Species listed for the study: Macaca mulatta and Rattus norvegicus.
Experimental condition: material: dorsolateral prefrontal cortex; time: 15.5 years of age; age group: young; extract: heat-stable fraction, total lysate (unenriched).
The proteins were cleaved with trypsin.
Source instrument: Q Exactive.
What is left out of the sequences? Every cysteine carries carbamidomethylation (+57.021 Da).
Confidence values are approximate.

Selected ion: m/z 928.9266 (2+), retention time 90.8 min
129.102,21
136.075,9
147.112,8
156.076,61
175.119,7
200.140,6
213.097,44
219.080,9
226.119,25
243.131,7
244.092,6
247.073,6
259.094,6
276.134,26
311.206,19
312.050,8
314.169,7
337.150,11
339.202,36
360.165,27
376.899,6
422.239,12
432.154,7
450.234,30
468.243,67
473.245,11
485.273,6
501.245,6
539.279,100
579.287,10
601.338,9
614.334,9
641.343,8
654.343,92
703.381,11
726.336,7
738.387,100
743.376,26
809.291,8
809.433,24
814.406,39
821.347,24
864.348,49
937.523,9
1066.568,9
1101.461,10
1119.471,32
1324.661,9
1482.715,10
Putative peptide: DMQGTEEEKAPPALFGH
Certainty: 99%
Modified residues: none
Elemental formula: C80H121N21O28S
Share of listed intensity explained: 34%
Peptide ends: one end was not made by the enzyme
Ion assignments:
129.102,21 "?"
136.075,9 "?"
147.112,8 "?"
156.076,61 "y1"
175.119,7 "?"
200.140,6 "?"
213.097,44 "y2"
219.080,9 "a2"
226.119,25 "?"
243.131,7 "?"
244.092,6 "?"
247.073,6 "b2"
259.094,6 "?"
276.134,26 "?"
311.206,19 "?"
312.050,8 "?"
314.169,7 "?"
337.150,11 "?"
339.202,36 "?"
360.165,27 "y3"
376.899,6 "?"
422.239,12 "?"
432.154,7 "b4"
450.234,30 "?"
468.243,67 "?"
473.245,11 "y4"
485.273,6 "?"
501.245,6 "?"
539.279,100 "?"
579.287,10 "?"
601.338,9 "?"
614.334,9 "?"
641.343,8 "y6"
654.343,92 "?"
703.381,11 "?"
726.336,7 "?"
738.387,100 "y7"
743.376,26 "?"
809.291,8 "?"
809.433,24 "y8"
814.406,39 "?"
821.347,24 "?"
864.348,49 "?"
937.523,9 "y9"
1066.568,9 "y10"
1101.461,10 "b10-18"
1119.471,32 "b10"
1324.661,9 "y12"
1482.715,10 "y14"